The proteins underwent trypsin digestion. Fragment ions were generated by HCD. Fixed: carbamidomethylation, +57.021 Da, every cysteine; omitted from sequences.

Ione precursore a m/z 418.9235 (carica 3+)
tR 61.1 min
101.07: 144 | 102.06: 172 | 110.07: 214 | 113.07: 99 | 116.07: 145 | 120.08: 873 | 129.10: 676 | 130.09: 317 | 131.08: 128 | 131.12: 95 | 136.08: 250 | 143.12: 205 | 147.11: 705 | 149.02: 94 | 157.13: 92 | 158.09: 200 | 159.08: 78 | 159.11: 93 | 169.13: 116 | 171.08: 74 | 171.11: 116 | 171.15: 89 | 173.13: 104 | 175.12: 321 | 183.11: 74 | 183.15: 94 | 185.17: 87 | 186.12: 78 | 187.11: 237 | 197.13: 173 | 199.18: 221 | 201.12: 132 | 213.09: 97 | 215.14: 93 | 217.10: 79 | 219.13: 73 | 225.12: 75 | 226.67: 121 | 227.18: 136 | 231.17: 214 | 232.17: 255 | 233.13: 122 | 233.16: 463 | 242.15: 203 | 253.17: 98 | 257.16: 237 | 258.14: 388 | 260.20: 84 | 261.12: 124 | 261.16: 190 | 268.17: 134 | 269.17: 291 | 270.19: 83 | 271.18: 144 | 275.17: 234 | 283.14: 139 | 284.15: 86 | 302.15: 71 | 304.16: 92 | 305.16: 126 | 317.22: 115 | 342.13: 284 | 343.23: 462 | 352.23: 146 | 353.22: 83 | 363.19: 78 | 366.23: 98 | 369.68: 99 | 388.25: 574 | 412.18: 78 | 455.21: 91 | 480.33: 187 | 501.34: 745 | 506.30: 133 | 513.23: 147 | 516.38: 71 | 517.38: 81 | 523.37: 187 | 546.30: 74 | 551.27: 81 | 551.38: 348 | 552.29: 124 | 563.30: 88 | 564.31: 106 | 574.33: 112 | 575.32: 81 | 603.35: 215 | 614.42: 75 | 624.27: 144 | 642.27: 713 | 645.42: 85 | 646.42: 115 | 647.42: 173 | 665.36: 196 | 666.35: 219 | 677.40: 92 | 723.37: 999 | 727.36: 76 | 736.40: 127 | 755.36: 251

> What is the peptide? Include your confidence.
LRPIATPYPVK [very high, 99%]

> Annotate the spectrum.
129.10 -> y1-H2O, 130.09 -> y1-NH3, 136.08 -> imm(Y), 147.11 -> y1, 175.12 -> b3-H2O 2+, 253.17 -> b2-NH3, 270.19 -> b2, 343.23 -> y3, 366.23 -> b7-H2O 2+, 480.33 -> b4, 506.30 -> y4, 523.37 -> a5, 551.38 -> b5, 603.35 -> y5

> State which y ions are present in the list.
y1, y3, y4 and y5.

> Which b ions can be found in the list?
b2, b4 and b5.